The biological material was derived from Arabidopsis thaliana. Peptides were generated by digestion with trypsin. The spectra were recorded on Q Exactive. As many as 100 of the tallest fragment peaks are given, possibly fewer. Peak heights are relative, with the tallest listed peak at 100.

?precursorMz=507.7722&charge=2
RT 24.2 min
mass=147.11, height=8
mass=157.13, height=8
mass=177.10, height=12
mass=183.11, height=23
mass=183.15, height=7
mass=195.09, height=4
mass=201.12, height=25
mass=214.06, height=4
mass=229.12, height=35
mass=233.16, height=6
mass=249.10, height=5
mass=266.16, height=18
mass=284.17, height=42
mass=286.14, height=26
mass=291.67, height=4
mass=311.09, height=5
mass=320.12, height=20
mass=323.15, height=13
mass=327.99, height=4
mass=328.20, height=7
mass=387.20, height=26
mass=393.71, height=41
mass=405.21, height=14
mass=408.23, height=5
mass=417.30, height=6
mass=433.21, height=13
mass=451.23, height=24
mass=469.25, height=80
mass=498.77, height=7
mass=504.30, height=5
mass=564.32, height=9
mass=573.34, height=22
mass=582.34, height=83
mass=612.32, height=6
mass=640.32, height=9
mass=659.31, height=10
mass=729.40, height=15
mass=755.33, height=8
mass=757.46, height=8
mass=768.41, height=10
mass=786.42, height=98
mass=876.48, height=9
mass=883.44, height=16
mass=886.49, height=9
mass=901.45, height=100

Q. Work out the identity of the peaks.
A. 147.11 is y1; 201.12 is a2; 229.12 is b2; 266.16 is y2-18; 284.17 is y2; 286.14 is b3; 291.67 is y5^2; 320.12 is DGF internal; 323.15 is GQH internal; 393.71 is y7^2; 405.21 is a4; 433.21 is b4; 451.23 is y8^2; 469.25 is y4; 498.77 is p-18^2; 582.34 is y5; 729.40 is y6; 786.42 is y7; 883.44 is y8-18; 901.45 is y8

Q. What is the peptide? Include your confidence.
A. {"LDGFLGQHK": "near certain, 99%"}